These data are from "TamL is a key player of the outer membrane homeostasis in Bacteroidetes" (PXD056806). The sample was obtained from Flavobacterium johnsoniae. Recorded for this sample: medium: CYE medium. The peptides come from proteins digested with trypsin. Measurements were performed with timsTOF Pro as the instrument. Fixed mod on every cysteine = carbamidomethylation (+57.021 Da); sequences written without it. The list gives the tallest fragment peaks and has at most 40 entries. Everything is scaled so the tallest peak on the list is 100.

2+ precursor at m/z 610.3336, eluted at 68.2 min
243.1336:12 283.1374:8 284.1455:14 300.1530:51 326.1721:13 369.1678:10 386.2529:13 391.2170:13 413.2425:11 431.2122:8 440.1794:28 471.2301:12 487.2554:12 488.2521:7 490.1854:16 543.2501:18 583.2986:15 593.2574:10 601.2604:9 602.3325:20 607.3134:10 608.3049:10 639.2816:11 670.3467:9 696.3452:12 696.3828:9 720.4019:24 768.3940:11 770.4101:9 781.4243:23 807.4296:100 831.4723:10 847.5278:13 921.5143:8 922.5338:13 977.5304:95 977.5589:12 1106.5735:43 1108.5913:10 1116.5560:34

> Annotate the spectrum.
b2	243.1336
b3	300.1530
b4	413.2425
int(SITE)	431.2122
y4-H2O	488.2521
y5	607.3134
b7-H2O	696.3828
y6	720.4019
y7	807.4296
y9	977.5304
y10	1106.5735

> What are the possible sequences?
LEGISITEMVK (0.99)